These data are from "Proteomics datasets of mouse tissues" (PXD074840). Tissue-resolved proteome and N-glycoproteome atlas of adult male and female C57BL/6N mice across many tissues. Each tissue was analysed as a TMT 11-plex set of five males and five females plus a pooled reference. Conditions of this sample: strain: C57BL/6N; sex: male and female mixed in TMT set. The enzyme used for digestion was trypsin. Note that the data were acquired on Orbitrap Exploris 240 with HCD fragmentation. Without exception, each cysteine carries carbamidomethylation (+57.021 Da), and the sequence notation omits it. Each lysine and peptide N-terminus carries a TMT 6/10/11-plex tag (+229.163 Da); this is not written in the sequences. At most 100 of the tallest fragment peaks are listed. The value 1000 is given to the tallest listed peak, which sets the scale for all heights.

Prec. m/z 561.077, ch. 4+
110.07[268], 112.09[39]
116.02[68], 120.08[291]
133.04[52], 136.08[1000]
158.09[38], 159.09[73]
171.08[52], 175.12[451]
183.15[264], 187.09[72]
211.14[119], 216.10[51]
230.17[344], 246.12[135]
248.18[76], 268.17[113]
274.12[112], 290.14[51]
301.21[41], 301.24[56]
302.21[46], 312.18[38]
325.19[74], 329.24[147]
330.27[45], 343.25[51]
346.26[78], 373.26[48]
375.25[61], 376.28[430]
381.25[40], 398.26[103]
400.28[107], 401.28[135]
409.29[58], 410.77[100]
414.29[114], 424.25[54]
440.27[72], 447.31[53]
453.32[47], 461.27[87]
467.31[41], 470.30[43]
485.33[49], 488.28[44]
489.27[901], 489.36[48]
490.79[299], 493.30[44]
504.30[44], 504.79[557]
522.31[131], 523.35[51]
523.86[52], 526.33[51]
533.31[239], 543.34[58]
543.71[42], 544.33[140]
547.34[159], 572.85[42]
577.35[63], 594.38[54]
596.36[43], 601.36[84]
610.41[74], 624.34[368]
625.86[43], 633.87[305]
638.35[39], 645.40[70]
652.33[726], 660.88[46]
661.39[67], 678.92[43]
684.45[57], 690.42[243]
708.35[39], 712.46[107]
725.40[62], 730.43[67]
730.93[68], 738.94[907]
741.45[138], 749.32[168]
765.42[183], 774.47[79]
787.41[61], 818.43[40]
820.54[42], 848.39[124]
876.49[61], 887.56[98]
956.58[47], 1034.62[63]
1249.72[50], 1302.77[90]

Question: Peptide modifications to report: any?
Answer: None.

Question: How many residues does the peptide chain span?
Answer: 16 residues long.

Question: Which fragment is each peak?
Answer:
* 175.12 = y(1)
* 312.18 = y(2)
* 522.31 = y(4)
* 526.33 = y(8)++
* 633.87 = y(10)++
* 690.42 = y(11)++
* 738.94 = y(12)++
* 638.35 = y(15)+++
* 329.24 = b(1)
* 489.27 = b(2)
* 652.33 = b(3)
* 765.42 = b(4)
* 158.09 = y(1)-NH3
* 661.39 = y(5)-NH3
* 774.47 = y(6)-NH3
* 887.56 = y(7)-NH3
* 1034.62 = y(8)-NH3
* 1249.72 = y(10)-NH3
* 730.43 = y(12)-NH3++
* 301.24 = a(1)
* 461.27 = a(2)
* 624.34 = a(3)
* 183.15 = LP-CO internal
* 211.14 = LP internal
* 216.10 = NT internal
* 325.19 = PLN internal
* 110.07 = immonium H
* 112.09 = immonium R-NH3
* 120.08 = immonium F
* 133.04 = immonium C(cam)
* 136.08 = immonium Y
* 230.17 = whole tag
* 730.93 = y(12)-NH3++ M+1

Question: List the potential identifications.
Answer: VCYLPLNTFLLRPLHR, 99%

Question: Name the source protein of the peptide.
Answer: FERM, ARHGEF and pleckstrin domain-containing protein 1 (Farp1, F8VPU2), residues 676 to 691.

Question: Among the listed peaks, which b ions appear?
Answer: b1, b2, b3 and b4.

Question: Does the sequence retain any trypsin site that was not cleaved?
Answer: Missed cleavages: none.

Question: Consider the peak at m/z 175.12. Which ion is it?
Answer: The peak at m/z 175.12 belongs to y(1), i.e. the last residue (R), charge 1+.